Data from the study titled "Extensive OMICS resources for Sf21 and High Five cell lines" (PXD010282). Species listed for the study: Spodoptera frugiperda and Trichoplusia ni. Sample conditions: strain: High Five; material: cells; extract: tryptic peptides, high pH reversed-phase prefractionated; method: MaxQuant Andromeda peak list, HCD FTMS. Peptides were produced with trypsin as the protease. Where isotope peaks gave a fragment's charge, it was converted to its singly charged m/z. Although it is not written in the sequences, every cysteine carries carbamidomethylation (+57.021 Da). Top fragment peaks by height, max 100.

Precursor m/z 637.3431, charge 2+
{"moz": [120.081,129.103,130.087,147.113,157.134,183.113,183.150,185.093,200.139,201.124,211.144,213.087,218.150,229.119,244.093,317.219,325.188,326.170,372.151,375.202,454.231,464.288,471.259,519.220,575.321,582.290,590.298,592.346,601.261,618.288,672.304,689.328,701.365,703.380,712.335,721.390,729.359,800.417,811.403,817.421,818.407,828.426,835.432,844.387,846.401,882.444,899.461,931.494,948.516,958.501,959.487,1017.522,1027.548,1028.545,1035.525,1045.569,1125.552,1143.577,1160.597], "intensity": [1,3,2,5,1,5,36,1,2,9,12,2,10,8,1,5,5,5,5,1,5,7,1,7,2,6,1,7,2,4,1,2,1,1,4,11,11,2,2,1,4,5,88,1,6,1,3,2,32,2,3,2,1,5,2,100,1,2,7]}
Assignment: LDPINEQFVAK
Assignment confidence: 0.99
Precursor mass error: +0.2 ppm
Bond coverage: 10 of 10
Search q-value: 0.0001
Taxon: Trichoplusia ni
Order taken from the database: none
Interpreted peaks: 1045.569 y9 | 835.432 y7 | 183.150 internal-PI-CO | 948.516 y8 | 211.144 internal-PI | 721.390 y6 | 729.359 internal-PINEQF | 218.150 y2 | 201.124 a2 | 229.119 b2 | 519.220 internal-NEQF | 464.288 y4 | 592.346 y5 | 1160.597 y10 | 582.290 internal-PINEQ | 147.113 y1 | 326.170 b3 | 325.188 internal-PIN | 1028.545 y9-NH3 | 372.151 internal-NEQ | 317.219 y3 | 454.231 internal-PINE | 818.407 y7-NH3 | 129.103 y1-H2O | 130.087 y1-NH3 | 575.321 y5-NH3 | 213.087 internal-DP | 200.139 y2-H2O | 1143.577 y10-NH3 | 931.494 y8-NH3 | 244.093 internal-NE | 703.380 y6-H2O | 185.093 internal-DP-CO | 120.081 imm. F | 375.202 internal-QFV | 817.421 y7-H2O